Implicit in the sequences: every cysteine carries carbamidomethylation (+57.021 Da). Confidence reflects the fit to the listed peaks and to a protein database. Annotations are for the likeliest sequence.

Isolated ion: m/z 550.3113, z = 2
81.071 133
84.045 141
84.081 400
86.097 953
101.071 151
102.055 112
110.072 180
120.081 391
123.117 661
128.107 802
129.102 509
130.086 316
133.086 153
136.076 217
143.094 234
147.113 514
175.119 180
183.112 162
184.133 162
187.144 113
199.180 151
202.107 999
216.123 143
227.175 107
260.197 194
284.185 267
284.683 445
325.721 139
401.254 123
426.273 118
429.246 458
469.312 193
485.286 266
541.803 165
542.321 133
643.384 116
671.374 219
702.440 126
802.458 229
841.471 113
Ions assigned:
84.08	imm(K-17)
86.10	imm(L/I)
129.10	y1-18
130.09	y1-17
147.11	y1
183.11	b2-18
429.25	y4
541.80	precursor-17(2+)
542.32	y5
643.38	a6
671.37	b6
Best hit: TVIPM(ox)IPANK
Match confidence: 90%
PTMs: oxidation on M5; Chemical formula: C49H86N12O14S; Theoretical neutral mass: 1098.6107 Da; Error: -2.4 ppm; Protein match: Zinc finger and SCAN domain-containing protein 21 (Zscan21, Q07231); Organism: Mus musculus

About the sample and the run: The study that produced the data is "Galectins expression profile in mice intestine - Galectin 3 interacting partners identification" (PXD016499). Sampled organism(s): Mus musculus. Sample conditions: strain: C57BL/6; material: jejunum enterocytes. The digestion used trypsin. Ion dissociation was performed by HCD.